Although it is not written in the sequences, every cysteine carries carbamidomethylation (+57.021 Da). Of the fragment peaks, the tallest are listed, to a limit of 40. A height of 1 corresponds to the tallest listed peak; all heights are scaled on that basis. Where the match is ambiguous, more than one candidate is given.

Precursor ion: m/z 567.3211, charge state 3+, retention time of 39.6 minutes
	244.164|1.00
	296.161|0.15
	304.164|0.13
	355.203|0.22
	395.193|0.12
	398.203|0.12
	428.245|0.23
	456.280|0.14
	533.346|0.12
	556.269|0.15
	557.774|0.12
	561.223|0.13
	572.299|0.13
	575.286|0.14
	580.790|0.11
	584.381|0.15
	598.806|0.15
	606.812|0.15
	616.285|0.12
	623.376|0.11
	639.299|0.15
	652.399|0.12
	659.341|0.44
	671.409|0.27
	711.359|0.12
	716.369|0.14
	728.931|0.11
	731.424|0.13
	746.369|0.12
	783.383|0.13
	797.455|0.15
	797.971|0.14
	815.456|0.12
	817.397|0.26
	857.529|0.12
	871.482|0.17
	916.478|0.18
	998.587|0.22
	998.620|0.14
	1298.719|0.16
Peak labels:
  244.164 y2
  671.409 y6
  817.397 b8
  998.587 y9
  916.478 b9
  584.381 y5
  606.812 b12-H2O²⁺
  556.269 b6-H2O
  456.280 internal-LKDV
Likeliest peptide: ASSTNLKDVLSNLIPK
Estimated probability: 90%
Molecular formula: C74H130N20O25 | Theoretical neutral mass: 1698.9516 Da | Precursor error: -6.0 ppm | Share of listed intensity explained: 35% | Bond coverage: 6 of 15 | Precursor neutral mass: 1698.941 Da

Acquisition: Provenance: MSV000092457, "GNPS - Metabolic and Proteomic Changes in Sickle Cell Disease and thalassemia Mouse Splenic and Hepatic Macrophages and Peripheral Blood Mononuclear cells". The biological source of the sample is Mus musculus. Recorded for this sample: material: spleen macrophages; health: beta-thalassemia; genotype: Hbbth3/+ (heterozygous beta1/beta2 globin deletion). Peptides were produced with trypsin as the protease. The spectra were recorded on timsTOF Pro 2.